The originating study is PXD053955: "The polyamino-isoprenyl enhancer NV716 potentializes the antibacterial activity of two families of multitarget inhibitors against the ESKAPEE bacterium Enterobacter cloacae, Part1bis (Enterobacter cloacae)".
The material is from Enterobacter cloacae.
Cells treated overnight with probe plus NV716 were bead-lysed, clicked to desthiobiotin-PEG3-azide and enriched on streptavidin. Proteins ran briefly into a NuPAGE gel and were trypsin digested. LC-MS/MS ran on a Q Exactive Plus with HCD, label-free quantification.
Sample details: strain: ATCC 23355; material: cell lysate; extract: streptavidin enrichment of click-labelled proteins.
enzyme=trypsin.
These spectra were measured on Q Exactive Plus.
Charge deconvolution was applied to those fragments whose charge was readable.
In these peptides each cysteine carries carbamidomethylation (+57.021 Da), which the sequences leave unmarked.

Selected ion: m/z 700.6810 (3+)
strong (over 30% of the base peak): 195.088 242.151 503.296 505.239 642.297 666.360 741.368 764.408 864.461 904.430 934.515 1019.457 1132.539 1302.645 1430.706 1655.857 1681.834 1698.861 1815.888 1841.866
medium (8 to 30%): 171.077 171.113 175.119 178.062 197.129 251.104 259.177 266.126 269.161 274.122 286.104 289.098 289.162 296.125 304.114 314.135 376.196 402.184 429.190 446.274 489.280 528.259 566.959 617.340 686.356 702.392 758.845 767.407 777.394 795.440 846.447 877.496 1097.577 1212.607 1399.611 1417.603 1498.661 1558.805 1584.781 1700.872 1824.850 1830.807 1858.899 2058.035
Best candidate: GALCPK(carb)GAGLLDYVHSENR (0.90)
Modified residues: carbamylation on K6; Elemental formula: C89H142N28O29S; Precursor error: -0.3 ppm; Explained intensity: 45%; Bond coverage: 12 of 18; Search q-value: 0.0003; Precursor neutral mass: 2099.021 Da; Stretches of unproven order: G1-L3, P5-K6, G7-A8, G9-L10, S16-E17
Peak annotations: 171.113 [internal GL] | 175.119 [y1] | 242.151 [b3] | 269.161 [internal PK(carb)] | 274.122 [internal LC] | 289.162 [y2] | 402.184 [b4] | 429.190 [internal CPK(carb)] | 505.239 [y4] | 642.297 [y5] | 741.368 [y6] | 904.430 [y7] | 1019.457 [y8] | 1132.539 [y9] | 1302.645 [y11] | 1430.706 [y13] | 1584.781 [y14-NH3] | 1681.834 [y15-NH3] | 1698.861 [y15] | 1841.866 [y16-NH3] | 1858.899 [y16]